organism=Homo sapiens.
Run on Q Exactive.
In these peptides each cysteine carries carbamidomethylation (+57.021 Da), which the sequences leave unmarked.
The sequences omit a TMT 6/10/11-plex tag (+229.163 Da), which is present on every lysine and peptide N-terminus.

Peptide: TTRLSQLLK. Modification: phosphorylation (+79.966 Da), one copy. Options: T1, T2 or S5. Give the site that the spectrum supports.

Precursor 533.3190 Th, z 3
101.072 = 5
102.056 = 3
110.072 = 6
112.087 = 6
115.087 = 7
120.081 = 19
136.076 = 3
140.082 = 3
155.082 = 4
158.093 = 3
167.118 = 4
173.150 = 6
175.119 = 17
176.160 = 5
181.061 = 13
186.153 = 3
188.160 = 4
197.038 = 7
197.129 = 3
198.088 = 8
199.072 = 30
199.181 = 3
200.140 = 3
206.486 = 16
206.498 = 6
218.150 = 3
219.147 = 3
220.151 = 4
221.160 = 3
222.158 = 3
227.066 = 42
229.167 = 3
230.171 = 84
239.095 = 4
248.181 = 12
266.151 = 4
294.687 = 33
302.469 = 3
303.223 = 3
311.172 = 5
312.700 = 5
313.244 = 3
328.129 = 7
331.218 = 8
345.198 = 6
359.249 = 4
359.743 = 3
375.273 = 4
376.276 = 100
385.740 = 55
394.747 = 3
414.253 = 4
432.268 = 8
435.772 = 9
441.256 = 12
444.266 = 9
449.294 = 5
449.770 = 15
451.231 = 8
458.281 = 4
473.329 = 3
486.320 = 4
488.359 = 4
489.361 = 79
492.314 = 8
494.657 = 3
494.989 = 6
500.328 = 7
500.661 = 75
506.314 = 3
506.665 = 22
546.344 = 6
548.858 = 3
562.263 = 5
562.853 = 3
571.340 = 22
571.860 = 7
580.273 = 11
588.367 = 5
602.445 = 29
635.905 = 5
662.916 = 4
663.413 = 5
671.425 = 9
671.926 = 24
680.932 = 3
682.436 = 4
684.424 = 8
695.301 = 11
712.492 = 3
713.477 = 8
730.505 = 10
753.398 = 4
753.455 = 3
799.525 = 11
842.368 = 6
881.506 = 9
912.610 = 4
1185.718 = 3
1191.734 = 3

The site of modification is S5; the peptide is TTRLS(ph)QLLK. The modification must be on S5, not on T2, to fit b3++ at 294.687, b2+ at 432.268 and b3+ at 588.367. When tested against b3++ at 294.687, b1+ at 331.218 and b2+ at 432.268, the placement at S5 holds and the placement at T1 does not.

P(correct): 99%
Ion assignments: 376.276: y1+, 230.171: tag ion, 489.361: y2+, 500.661: parent-H3PO4+++, 385.740: b5-H3PO4++, 294.687: b3++, 602.445: y3+, 571.340: b3-NH3+, 449.770: b6-H3PO4++, 799.525: y5-H3PO4+, 730.505: y4+, 713.477: y4-NH3+, 331.218: b1+, 432.268: b2+, 684.424: b4-NH3+, 112.087: immonium R-NH3, 101.072: immonium Q, 588.367: b3+, 414.253: b2-H2O+, 912.610: y6-H3PO4+, 359.249: y1-NH3+, 562.853: b8-H3PO4++, 506.314: b7-H3PO4++, 303.223: a1+, 712.492: y4-H2O+